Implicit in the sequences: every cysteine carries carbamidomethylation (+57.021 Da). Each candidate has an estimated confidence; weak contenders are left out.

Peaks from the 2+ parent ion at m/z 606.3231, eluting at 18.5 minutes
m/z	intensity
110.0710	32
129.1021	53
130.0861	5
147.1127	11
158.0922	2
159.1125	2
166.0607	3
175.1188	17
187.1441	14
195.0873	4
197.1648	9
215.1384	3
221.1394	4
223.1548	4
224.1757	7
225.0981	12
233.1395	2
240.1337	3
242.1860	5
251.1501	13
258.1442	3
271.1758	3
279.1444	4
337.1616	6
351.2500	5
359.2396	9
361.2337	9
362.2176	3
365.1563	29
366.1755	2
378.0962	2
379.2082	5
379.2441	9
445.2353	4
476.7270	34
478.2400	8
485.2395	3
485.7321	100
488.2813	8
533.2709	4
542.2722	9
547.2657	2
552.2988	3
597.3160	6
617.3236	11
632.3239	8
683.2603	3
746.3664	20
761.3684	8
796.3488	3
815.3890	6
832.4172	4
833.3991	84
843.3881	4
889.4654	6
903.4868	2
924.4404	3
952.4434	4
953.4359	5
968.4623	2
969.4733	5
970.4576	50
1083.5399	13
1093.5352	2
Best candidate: KIHSQ[+0.9840]EEALR
Assignment confidence: high
Other contenders: -
Modified residues: deamidation on Q5
Elemental formula: C51H86N16O18
Precursor error: +0.9 ppm
From protein: Pyridoxal kinase (PDXK, O00764)
Protein positions: 161-170
Species: Homo sapiens
Stretches of unproven order: none
Fragment assignments:
ion	m/z
y1	175.12
y3	359.24
y4	488.28
y5	617.32
y6	746.37
y7	833.40
y8	970.46
y8^2	485.73
y9	1083.54
y9^2	542.27
b2	242.19
b3	379.24
b8	924.44
y1-NH3	158.09
y2-NH3	271.18
y7-H2O	815.39
y8-H2O	952.44
y8-NH3	953.44
y8-H2O^2	476.73
y9-H2O^2	533.27
b2-H2O	224.18
b3-H2O	361.23
b3-NH3	362.22
a3	351.25
precursor-H2O^2	597.32
internal IH-CO	223.15
internal HS	225.10
internal IH	251.15
immonium H	110.07

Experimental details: The sample is from Homo sapiens. Conditions of this sample: clinical group: histologically normal; time: adult; material: frontal cortex; extract: basic reversed-phase peptide fractionation; method: basic reversed-phase fractionation, LTQ Orbitrap Elite; fraction: 06. Digestion of the proteins employed trypsin. Peptides were fragmented with HCD.